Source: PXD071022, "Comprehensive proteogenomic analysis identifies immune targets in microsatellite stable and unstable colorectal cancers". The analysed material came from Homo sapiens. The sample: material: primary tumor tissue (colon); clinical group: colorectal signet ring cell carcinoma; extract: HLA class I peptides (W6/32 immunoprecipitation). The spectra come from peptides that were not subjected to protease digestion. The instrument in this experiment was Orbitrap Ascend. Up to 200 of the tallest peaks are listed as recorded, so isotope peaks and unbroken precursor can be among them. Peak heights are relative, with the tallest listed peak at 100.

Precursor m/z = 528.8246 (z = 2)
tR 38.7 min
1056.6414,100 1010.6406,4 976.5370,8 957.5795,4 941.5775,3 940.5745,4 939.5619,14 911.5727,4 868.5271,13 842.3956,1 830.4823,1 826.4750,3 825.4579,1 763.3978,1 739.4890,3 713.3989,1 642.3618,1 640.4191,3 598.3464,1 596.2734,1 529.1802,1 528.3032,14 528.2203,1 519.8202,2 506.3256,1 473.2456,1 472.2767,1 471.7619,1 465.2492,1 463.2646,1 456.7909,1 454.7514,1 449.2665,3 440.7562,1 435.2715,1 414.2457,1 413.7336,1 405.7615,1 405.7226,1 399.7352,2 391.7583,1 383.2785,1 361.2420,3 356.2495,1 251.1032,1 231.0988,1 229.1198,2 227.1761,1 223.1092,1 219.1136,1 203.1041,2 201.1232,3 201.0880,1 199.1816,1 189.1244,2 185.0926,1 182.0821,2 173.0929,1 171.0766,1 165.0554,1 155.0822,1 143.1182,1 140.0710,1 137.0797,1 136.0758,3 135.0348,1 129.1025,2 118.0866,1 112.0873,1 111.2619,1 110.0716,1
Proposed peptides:
1. ILREKVEAV (prob. 99%)
Modified residues: none; Elemental formula: C47H85N13O14; Precursor mass error: +0.7 ppm; Bonds covered: 7 of 8; From protein: Synaptopodin-2 (SYNPO2, Q9UMS6); Residues: 183-191; Organism: Homo sapiens; Measured neutral mass: 1055.635 Da; Residues the ladder does not order: E4-K5
Assigned peaks:
- R-NH3 immonium, 112.0873
- y1, 118.0866
- y2, 189.1244
- a2, 199.1816
- b2, 227.1761
- b6-H2O++, 361.2420
- b3, 383.2785
- internal-REK, 414.2457
- y8++, 472.2767
- p-H2O++, 519.8202
- b5, 640.4191
- b6, 739.4890
- y7, 830.4823
- b7, 868.5271
- a8, 911.5727
- b8, 939.5619
- p, 1056.6414